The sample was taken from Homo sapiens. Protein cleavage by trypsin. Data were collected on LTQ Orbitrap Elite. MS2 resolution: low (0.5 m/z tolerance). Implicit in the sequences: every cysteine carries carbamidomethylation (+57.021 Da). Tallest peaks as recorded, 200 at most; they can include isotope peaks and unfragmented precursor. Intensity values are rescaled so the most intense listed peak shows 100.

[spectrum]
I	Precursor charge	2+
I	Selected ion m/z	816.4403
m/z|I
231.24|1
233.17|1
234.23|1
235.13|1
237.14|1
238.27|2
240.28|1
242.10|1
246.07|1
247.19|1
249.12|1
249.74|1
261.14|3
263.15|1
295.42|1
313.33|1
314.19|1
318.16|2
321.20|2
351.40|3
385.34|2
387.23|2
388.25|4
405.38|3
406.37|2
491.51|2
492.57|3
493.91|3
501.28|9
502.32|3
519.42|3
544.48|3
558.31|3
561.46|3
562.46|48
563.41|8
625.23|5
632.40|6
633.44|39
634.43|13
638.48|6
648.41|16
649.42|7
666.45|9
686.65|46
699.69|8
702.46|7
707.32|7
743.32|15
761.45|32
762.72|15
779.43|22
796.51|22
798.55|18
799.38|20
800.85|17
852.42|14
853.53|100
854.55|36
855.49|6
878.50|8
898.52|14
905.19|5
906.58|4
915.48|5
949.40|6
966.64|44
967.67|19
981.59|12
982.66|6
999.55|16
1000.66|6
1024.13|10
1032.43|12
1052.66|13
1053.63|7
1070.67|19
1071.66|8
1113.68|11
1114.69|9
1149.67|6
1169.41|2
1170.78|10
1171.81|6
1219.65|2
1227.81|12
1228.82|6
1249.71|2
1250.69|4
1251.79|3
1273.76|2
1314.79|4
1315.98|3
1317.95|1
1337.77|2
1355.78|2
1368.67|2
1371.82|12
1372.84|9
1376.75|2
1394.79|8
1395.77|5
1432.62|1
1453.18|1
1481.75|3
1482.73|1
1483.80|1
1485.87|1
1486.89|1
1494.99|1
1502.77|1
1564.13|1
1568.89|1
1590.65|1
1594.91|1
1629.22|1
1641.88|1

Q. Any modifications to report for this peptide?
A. Yes, the peptide bears a SILAC label on K16.

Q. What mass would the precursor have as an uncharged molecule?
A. Applying (m/z − 1.00728) × 2 yields 1630.866 Da.

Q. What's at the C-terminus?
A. K = lysine.

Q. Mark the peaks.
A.
y2 +SK[+4.0251]: 238.27
y3 +L: 351.40
y5 +PN: 562.46
y6 +A: 633.44
y7 +Y: 796.51
y8 +G: 853.53
y9 +I: 966.64
y10 +F: 1113.68
y11 +G: 1170.78
y12 +G: 1227.81
y13 +S: 1314.79
y14 +G: 1371.82
y14²⁺: 686.65
y15²⁺ +L: 743.32
b2 +FL: 261.14
b4 +GS: 405.38
b6 +GG: 519.42
b7 +F: 666.45
b8 +I: 779.43
b10 +GY: 999.55
b11 +A: 1070.67
b14 +PNL: 1394.79
b15 +S: 1481.75
y5-H2O: 544.48
b4-H2O: 387.23
b4-NH3: 388.25
b6-H2O: 501.28
b7-H2O: 648.41
b8-H2O: 761.45
b10-H2O: 981.59
b11-H2O: 1052.66
b12-H2O: 1149.67
b14-H2O: 1376.75
a7: 638.48
y5 isotope: 563.41
y6 isotope: 634.43
b7-H2O isotope: 649.42
y8 isotope: 854.55
y9 isotope: 967.67
b10-H2O isotope: 982.66
b10 isotope: 1000.66
b11-H2O isotope: 1053.63
b11 isotope: 1071.66
y10 isotope: 1114.69
y11 isotope: 1171.81
y12 isotope: 1228.82
y13 isotope: 1315.98
y14 isotope: 1372.84
b14 isotope: 1395.77
b15 isotope: 1482.73

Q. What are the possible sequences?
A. FLGSGGFIGYAPNLSK[+4.0251]
How sure: 99%
Next best: none

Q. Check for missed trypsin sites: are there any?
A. No site was missed.

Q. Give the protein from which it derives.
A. Procollagen-lysine,2-oxoglutarate 5-dioxygenase 1 (PLOD1, Q02809), residues 151 to 166.